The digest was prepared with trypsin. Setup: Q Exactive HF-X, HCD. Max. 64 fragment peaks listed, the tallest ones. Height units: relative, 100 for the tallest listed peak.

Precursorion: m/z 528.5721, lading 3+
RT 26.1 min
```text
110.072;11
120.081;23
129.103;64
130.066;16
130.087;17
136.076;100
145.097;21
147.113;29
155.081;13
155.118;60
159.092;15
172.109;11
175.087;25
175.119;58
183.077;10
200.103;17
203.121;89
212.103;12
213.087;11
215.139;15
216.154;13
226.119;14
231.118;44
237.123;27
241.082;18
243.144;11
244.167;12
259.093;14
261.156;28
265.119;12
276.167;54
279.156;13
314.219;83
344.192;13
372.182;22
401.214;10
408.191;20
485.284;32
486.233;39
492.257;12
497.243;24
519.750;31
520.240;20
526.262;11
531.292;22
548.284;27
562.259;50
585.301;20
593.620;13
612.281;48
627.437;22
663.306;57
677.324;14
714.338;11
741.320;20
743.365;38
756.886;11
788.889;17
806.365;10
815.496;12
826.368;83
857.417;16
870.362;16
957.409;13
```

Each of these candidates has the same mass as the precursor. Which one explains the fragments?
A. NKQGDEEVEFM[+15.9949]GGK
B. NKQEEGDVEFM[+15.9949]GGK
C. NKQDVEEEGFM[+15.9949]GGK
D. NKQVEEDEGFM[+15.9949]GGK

Answer: C

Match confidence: secure
Peak assignments: 120.08 (imm F) | 129.10 (y1-18) | 130.09 (y1-17) | 147.11 (y1) | 226.12 (b2-17) | 243.14 (b2) | 261.16 (y3) | 344.19 (y4-64) | 408.19 (y4) | 486.23 (b4) | 548.28 (y6-64) | 585.30 (b5) | 612.28 (y6) | 677.32 (y7-64) | 714.34 (b6) | 741.32 (y7) | 806.37 (y8-64) | 826.37 (b7-17) | 870.36 (y8)